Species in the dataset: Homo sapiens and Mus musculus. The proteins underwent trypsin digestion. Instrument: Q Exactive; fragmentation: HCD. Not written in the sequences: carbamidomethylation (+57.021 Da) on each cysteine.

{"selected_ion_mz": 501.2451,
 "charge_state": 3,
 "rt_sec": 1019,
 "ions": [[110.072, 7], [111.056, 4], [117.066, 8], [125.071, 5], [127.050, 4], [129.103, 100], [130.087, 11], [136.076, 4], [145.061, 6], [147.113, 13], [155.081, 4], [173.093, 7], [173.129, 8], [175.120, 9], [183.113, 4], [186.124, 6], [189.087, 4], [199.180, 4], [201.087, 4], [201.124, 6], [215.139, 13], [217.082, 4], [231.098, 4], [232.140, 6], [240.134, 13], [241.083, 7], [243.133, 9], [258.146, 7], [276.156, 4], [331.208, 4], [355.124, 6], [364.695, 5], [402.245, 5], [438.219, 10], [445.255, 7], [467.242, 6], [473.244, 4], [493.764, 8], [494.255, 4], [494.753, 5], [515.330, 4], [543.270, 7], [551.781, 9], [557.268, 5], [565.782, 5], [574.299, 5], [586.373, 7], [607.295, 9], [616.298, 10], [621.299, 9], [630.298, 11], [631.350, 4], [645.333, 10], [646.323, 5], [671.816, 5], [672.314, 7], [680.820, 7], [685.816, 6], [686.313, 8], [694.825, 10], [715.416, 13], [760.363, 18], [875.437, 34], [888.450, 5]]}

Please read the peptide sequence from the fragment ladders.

With a charge of 3+, the precursor at m/z 501.2451 amounts to 1500.713 Da as a neutral molecule.

y series | from C-terminus | start H2O + H+ (19.018):
y1 175.120: +156.102 = R
y2 232.140: +57.020 = G
y3 331.208: +99.068 = V
y4 445.255: +114.047 = N
y5 574.299: +129.044 = E
y6 645.333: +71.034 = A
y7 760.363: +115.030 = D
y8 888.450: +128.087 = K
Last y ion to whole peptide (MH+): 613.27 = an unassigned stretch

Combined: [613.27 Da]KDAENVGR. These steps give only the mass of each gap.

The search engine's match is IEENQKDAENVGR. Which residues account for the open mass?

IEENQ accounts for the 613.27 gap (calc. 613.271).
Peptide mass: 1500.717 Da (calculated).

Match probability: 0.99
Explained peaks: 760.363: y7, 215.139: a2, 630.298: y11^2, 694.825: y12^2, 645.333: y6, 175.120: y1, 621.299: y11-H2O^2, 243.133: b2, 686.313: y12-NH3^2, 445.255: y4, 232.140: y2, 685.816: y12-H2O^2, 888.450: y8, 565.782: y10^2, 574.299: y5, 557.268: y5-NH3, 331.208: y3